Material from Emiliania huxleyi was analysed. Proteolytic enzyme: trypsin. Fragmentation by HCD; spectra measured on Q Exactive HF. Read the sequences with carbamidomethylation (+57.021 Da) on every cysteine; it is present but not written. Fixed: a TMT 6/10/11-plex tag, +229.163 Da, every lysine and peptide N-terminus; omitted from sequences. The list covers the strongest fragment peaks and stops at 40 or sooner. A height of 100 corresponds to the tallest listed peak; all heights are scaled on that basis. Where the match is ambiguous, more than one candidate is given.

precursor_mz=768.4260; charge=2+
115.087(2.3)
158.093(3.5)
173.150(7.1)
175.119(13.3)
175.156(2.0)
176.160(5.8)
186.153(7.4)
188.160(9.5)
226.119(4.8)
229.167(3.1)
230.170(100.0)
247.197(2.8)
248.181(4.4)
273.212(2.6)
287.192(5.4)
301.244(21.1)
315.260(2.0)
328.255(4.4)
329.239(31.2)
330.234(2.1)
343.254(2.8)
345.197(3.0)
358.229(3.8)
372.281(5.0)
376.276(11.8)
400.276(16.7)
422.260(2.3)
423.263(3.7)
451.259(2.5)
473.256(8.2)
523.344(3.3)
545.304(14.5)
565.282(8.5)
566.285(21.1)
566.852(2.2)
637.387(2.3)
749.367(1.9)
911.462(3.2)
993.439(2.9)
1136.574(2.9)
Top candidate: VAPQNCNFK
Confidence in the match: 0.99
Modified residues: only the fixed ones | Calculated mass: 1534.8332 Da | Precursor mass error: +2.8 ppm | Explained intensity: 55% | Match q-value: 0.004 | Neutral mass: 1534.837 Da | Specificity: one end was not made by the enzyme
Annotation:
  230.170 whole tag
  329.239 b1
  301.244 a1
  400.276 b2
  376.276 y1
  372.281 a2
  523.344 y2
  911.462 y5
  1136.574 y7
  637.387 y3